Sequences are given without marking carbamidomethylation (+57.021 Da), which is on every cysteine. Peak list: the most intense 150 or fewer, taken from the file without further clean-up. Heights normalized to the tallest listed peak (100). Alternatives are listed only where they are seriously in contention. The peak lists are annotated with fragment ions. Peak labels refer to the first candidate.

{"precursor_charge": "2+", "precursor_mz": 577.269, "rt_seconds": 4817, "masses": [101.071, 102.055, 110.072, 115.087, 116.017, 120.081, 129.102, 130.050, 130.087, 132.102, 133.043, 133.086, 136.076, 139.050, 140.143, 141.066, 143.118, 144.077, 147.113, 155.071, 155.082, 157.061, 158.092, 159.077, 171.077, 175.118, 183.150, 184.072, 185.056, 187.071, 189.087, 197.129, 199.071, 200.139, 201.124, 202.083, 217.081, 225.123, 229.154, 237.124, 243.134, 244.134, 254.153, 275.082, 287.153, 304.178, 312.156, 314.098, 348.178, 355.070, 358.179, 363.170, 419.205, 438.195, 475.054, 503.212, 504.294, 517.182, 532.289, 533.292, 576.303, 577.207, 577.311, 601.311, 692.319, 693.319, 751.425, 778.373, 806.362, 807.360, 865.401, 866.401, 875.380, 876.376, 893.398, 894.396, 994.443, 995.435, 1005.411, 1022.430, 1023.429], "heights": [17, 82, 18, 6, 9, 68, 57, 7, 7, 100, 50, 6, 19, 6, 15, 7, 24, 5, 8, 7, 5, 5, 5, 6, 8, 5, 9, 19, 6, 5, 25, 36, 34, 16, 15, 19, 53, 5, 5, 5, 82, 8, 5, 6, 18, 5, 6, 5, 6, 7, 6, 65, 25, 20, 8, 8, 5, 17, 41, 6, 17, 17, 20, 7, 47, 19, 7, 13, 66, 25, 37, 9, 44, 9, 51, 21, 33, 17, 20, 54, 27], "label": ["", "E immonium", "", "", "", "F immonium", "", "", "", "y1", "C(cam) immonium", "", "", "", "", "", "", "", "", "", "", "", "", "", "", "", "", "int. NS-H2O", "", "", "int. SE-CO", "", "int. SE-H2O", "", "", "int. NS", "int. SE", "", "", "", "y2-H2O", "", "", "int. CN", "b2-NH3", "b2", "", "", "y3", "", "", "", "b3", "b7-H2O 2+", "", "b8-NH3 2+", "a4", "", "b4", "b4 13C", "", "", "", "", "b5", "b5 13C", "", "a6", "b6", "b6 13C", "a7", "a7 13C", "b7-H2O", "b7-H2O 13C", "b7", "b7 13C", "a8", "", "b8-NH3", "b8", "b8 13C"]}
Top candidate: FRDLCNSEL
Estimated probability: 99%
Formula: C48H76N14O17S; Calculated monoisotopic mass: 1152.5234 Da; Intensity explained: 67%; Bonds covered: 7 of 8; Taxon: Homo sapiens

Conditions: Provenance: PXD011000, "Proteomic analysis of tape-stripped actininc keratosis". Taxon: Homo sapiens. The sample: material: skin stratum corneum (tape strip); clinical group: actinic keratosis lesion. The proteins were cleaved with trypsin. Precursors were fragmented using HCD; instrument: Q Exactive.